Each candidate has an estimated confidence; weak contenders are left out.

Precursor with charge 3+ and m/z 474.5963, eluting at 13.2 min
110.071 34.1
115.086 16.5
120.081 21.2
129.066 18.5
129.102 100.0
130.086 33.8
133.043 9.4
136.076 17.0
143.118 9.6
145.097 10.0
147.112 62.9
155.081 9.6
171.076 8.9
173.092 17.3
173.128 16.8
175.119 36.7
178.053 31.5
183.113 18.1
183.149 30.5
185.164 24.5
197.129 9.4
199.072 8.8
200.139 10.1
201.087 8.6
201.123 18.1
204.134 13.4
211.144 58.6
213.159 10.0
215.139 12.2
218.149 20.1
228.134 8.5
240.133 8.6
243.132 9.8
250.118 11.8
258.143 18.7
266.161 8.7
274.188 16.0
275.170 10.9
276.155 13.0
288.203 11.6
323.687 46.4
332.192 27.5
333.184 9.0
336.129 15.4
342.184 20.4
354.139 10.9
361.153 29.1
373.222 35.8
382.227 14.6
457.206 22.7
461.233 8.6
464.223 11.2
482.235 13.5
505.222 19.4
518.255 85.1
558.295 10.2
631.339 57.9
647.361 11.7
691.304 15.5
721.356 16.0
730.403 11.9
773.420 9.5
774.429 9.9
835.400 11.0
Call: ESHKPIVIGEGGAK
Conf.: 99%
PTMs: none
Elemental formula: C62H104N18O20
Calculated monoisotopic mass: 1420.7674 Da
Intensity explained: 42%
Backbone bonds with an ion: 10 of 13
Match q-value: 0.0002
Residues the ladder does not order: E1-H3, P5-I6
Fragment annotation: 110.071 Imm-H, 129.102 y1-18, 130.086 y1-17, 147.112 y1, 199.072 b2-18, 200.139 y2-18, 201.123 y2-17, 218.149 y2, 258.143 y3-17, 275.170 y3, 332.192 y4, 336.129 b3-18, 354.139 b3, 461.233 y5, 464.223 b4-18, 482.235 b4, 518.255 y6, 631.339 y7, 730.403 y8

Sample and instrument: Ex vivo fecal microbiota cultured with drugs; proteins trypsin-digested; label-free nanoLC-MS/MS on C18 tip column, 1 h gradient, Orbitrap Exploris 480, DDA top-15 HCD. Sample conditions: organism: human gut metagenome; material: feces (ex vivo cultured gut microbiota). Digested with trypsin. Fragmentation was carried out by HCD, with Orbitrap Exploris 480 as the instrument.